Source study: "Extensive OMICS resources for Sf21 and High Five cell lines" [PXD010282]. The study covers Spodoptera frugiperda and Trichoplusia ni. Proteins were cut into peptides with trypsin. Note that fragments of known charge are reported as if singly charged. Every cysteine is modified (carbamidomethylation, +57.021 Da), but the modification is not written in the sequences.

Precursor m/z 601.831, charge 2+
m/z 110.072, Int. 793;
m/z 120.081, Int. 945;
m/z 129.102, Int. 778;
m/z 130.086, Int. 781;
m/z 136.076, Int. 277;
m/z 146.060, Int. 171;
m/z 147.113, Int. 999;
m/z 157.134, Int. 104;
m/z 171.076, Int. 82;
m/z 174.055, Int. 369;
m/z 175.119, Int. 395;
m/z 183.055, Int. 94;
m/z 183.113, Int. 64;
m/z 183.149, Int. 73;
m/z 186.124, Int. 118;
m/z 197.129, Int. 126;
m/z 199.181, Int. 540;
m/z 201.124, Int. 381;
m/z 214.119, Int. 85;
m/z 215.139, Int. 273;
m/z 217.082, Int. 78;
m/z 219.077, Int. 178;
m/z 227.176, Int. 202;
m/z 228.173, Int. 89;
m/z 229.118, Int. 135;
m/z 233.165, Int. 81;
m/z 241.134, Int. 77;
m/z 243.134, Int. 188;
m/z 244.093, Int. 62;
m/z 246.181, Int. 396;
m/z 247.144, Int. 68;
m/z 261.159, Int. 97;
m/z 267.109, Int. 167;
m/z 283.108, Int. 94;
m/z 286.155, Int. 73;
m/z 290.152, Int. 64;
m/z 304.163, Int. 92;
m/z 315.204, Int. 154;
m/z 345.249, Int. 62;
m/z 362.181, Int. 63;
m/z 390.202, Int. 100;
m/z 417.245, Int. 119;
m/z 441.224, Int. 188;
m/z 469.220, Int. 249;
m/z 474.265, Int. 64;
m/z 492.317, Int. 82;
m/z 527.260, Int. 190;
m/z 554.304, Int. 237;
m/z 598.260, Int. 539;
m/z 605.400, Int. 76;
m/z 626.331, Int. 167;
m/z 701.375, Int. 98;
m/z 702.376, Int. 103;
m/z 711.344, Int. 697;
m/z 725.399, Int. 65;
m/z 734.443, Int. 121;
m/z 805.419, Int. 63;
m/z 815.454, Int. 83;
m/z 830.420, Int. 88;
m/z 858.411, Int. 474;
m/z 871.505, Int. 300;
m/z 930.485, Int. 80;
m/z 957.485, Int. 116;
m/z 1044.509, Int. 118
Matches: {"W[+31.9898]LHELFVVK": 0.90}
Modifications: dioxidation on W1 | Molecular formula: C59H87N13O14 | Calculated mass: 1201.6495 Da | Intensity explained: 63% | Bonds covered: 7 of 8 | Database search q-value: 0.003 | Species: Spodoptera frugiperda | Measured neutral mass: 1201.647 Da
Annotated peaks: y1 (147.113) | Imm-F (120.081) | Imm-H (110.072) | y1-NH3 (130.086) | y1-H2O (129.102) | b5 (711.344) | b4 (598.260) | b6 (858.411) | y2 (246.181) | y7 (871.505) | internal-EL-CO (215.139) | b3 (469.220) | internal-HELF (527.260) | internal-EL (243.134) | a3 (441.224) | internal-HE (267.109) | y6 (734.443) | b7 (957.485) | internal-ELF (390.202) | internal-LF (261.159) | a2 (304.163) | a6 (830.420) | y4 (492.317) | internal-LF-CO (233.165) | y5 (605.400) | internal-FV (247.144) | y3 (345.249)